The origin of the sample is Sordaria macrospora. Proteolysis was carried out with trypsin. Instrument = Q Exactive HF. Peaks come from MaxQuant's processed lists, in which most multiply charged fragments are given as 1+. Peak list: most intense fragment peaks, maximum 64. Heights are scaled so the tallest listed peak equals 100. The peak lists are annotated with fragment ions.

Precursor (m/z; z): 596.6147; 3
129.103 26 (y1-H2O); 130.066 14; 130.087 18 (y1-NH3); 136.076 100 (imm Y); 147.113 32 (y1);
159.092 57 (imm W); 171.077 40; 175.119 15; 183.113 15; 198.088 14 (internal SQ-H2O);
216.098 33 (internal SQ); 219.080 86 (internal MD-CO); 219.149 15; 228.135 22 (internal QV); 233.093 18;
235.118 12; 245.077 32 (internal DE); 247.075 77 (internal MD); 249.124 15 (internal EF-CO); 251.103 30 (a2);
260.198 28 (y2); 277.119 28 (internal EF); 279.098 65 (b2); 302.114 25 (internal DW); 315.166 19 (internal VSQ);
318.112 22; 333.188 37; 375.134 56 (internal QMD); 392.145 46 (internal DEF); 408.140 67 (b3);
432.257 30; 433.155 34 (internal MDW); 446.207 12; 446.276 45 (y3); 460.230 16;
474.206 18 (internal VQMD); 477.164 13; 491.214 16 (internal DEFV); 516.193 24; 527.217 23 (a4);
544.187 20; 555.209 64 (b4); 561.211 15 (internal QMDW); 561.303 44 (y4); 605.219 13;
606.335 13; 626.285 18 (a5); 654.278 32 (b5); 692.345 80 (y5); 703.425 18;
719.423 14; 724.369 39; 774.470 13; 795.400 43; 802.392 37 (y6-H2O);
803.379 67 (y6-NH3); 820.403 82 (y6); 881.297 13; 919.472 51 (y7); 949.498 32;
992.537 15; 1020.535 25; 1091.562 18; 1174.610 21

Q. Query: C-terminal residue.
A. Lysine (K).

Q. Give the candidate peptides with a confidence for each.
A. YDEFVSQVQMDWIK
Posterior probability: 99%
Other possibilities: -

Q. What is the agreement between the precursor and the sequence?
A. The calculated value is m/z 596.6152, and the resulting error is -0.8 ppm.

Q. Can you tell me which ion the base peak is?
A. The peak at m/z 136.076 comes from imm Y, that is, the immonium ion of tyrosine.

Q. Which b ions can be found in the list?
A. b2, b3, b4 and b5.

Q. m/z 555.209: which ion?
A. m/z 555.209 is identified as b4, representing the first 4 residues (YDEF), charge 1+.